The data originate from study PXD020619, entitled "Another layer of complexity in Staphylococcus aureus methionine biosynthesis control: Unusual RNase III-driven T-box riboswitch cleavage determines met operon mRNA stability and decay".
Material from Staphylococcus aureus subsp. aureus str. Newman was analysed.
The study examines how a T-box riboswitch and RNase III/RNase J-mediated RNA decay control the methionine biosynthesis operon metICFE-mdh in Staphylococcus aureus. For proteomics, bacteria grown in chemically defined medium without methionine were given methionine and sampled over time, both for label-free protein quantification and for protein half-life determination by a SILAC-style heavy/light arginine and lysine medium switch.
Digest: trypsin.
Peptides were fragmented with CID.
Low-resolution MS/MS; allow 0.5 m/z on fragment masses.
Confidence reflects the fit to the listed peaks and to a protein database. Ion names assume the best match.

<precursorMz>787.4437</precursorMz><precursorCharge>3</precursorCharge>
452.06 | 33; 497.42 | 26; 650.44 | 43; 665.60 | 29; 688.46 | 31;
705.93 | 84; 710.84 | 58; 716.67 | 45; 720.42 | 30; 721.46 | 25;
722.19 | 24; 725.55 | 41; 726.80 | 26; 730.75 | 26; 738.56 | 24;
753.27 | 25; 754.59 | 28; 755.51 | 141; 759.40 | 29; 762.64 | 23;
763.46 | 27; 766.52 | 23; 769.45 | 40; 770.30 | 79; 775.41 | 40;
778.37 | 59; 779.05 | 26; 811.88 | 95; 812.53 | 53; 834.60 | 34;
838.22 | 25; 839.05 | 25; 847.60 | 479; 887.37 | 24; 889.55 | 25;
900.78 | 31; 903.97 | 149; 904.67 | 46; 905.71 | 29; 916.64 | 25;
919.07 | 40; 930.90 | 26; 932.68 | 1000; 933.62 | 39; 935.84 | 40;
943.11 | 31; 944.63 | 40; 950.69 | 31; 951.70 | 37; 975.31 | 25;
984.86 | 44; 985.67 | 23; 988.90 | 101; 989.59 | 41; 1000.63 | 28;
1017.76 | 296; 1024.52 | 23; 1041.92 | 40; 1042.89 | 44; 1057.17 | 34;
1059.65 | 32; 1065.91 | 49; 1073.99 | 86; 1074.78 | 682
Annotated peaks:
y13 2+: 705.93
y14 2+ +V: 755.51
y15 2+ +L: 811.88
y16 2+ +A: 847.60
y17 2+ +I: 903.97
y18 2+ +G: 932.68
y20 2+ +GL: 1017.76
y21 2+ +N: 1074.78
b5: 497.42
b8 +GIA: 738.56
b10 +LV: 950.69
b20 2+ or y19 2+: 988.90
Best candidate: VLNGLGIALVSTSEGVITDK(+8.01)EAR(+10.01)
How sure: very likely
Calculated monoisotopic mass: 2359.3078 Da; Mass error: +0.6 ppm; Intensity explained: 63%; Cleavages seen: 8 of 22; Protein: Small ribosomal subunit protein uS8 (rpsH, A6QJ78); Order taken from the database: V1-L2, G4-L5, S11-R23